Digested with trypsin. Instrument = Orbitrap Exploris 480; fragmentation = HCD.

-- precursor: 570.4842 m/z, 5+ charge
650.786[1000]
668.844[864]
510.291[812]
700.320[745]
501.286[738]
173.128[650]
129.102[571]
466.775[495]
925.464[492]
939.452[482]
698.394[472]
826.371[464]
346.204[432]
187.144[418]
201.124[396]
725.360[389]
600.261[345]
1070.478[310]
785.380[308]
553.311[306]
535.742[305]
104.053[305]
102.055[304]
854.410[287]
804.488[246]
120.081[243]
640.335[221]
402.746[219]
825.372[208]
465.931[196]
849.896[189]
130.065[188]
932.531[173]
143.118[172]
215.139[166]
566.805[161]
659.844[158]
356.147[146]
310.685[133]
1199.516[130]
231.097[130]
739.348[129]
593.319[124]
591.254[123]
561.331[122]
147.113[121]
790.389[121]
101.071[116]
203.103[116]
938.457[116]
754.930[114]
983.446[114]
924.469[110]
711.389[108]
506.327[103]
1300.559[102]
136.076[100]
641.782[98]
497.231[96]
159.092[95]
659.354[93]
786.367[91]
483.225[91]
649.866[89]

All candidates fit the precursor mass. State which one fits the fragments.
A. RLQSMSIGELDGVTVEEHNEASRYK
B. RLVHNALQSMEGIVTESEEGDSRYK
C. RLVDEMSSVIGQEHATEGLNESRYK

RLVHNALQSMEGIVTESEEGDSRYK (B).

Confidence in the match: 0.99
Peaks accounted for:
mz,ion
101.071,Q immonium
102.055,E immonium
104.053,M immonium
129.102,y(1)-H2O
136.076,Y immonium
147.113,y(1)
173.128,VT-CO internal
201.124,VT internal
203.103,TE-CO internal
231.097,TE internal
310.685,b(5)(2+)
346.204,b(6)(2+)
402.746,b(7)(2+)
466.775,b(8)(2+)
483.225,y(8)-H2O(2+)
501.286,b(9)-H2O(2+)
506.327,b(4)
510.291,b(9)(2+)
535.742,y(9)(2+)
553.311,y(4)
566.805,b(10)-H2O(2+)
591.254,y(10)-H2O(2+)
600.261,y(10)(2+)
640.335,b(11)(2+)
641.782,y(11)-H2O(2+)
650.786,y(11)(2+)
659.844,b(12)-H2O(2+)
668.844,b(12)(2+)
700.320,y(12)(2+)
725.360,y(6)
785.380,y(14)(2+)
804.488,b(7)
849.896,y(15)(2+)
854.410,y(7)
924.469,b(17)-H2O(2+)
983.446,y(8)
1070.478,y(9)
1199.516,y(10)
1300.559,y(11)